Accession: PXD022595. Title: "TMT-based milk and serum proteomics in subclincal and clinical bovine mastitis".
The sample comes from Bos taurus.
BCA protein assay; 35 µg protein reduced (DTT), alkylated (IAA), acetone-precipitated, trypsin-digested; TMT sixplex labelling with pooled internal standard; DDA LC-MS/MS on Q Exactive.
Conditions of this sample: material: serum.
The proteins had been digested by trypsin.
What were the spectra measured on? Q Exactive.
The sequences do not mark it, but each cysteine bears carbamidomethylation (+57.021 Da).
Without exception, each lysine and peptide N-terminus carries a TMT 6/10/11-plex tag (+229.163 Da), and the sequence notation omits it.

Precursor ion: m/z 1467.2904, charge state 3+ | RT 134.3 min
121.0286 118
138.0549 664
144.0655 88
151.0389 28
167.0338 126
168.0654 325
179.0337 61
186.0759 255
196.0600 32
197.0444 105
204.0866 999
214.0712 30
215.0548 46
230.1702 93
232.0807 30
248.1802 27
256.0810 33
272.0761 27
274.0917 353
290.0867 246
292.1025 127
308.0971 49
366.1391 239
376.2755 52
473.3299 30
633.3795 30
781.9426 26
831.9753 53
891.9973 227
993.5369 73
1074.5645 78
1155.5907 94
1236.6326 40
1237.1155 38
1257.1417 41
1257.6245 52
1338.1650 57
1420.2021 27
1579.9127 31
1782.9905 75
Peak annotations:
376.2755: y1
633.3795: y3
138.0549: HexNAc fragment
144.0655: HexNAc fragment
168.0654: HexNAc-2H2O
186.0759: HexNAc-H2O
204.0866: HexNAc
274.0917: NeuAc-H2O
292.1025: NeuAc
366.1391: HexHexNAc
891.9973: Y1++
993.5369: Y2++
1074.5645: Y3++
1155.5907: Y4++
1236.6326: Y5++
1579.9127: Y0
1782.9905: Y1
230.1702: intact tag
Interpretation: FNLTEIQEK carrying about 2820 Da of N-glycan of unsettled composition, strong